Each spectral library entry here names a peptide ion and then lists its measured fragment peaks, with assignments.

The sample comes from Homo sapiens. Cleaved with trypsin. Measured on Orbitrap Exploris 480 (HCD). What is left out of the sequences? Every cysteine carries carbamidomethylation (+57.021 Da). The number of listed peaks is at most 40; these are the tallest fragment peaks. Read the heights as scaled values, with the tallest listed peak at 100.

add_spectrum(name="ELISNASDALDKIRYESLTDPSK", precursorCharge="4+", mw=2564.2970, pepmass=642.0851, mz=np.array([120.081, 129.102, 136.076, 147.113, 197.129, 200.139, 201.123, 202.082, 215.139, 225.124, 228.513, 234.144, 243.134, 273.121, 313.190, 331.198, 381.235, 394.241, 449.775, 547.843, 556.842, 590.362, 599.372, 632.887, 633.397, 649.375, 670.342, 708.360, 718.890, 731.693, 737.368, 738.030, 776.402, 833.447, 868.469, 896.950, 925.977, 940.459, 969.492, 1005.017]), RelativeIntensity=np.array([11.61, 18.14, 10.96, 18.81, 24.58, 13.78, 12.76, 31.37, 69.09, 11.10, 39.48, 14.61, 26.49, 11.48, 10.86, 100.00, 13.18, 17.60, 21.45, 12.94, 13.38, 16.64, 12.48, 16.05, 12.71, 16.10, 11.66, 12.70, 13.89, 12.23, 28.83, 12.35, 10.19, 9.94, 16.13, 12.25, 16.66, 22.83, 34.16, 27.27]), assignment=["", "y1-H2O", "Imm-Y", "y1", "", "", "int. IS", "int. SN", "a2", "b2-H2O", "", "y2", "b2", "int. SNA", "y3-H2O", "y3", "", "", "", "", "", "", "", "", "", "", "y18^3", "y19^3", "y12^2", "", "y20^3", "", "y13^2", "", "y15^2", "", "y16^2", "", "y17^2", "y18^2"])
How sure: firm, 99%

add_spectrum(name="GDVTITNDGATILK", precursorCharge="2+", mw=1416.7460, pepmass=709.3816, mz=np.array([120.081, 129.103, 130.087, 136.076, 143.118, 147.113, 173.057, 173.129, 175.118, 185.165, 187.145, 197.129, 201.123, 204.136, 213.160, 215.140, 228.505, 228.536, 231.115, 244.165, 260.197, 272.124, 281.042, 324.086, 352.081, 355.163, 373.172, 415.230, 439.644, 468.248, 602.387, 717.421, 754.411, 790.391, 831.462, 882.472, 932.500, 953.501, 1045.592, 1146.653]), RelativeIntensity=np.array([13.90, 14.62, 9.86, 13.77, 6.30, 11.57, 4.73, 5.26, 6.44, 11.16, 16.16, 5.49, 6.56, 5.05, 4.54, 9.86, 100.00, 24.37, 5.52, 6.91, 7.48, 7.47, 7.05, 5.29, 22.24, 16.50, 12.76, 4.85, 5.51, 4.90, 7.89, 6.13, 6.32, 5.19, 7.84, 9.38, 35.33, 8.53, 13.11, 6.25]), assignment=["", "y1-H2O", "y1-NH3", "", "", "y1", "b2", "", "", "", "", "", "", "", "", "", "", "", "", "", "y2", "b3", "", "", "", "b4-H2O", "b4", "", "", "b5-H2O", "y6", "y7", "", "", "y8", "", "y9", "", "y10", "y11"])
How sure: firm, 99%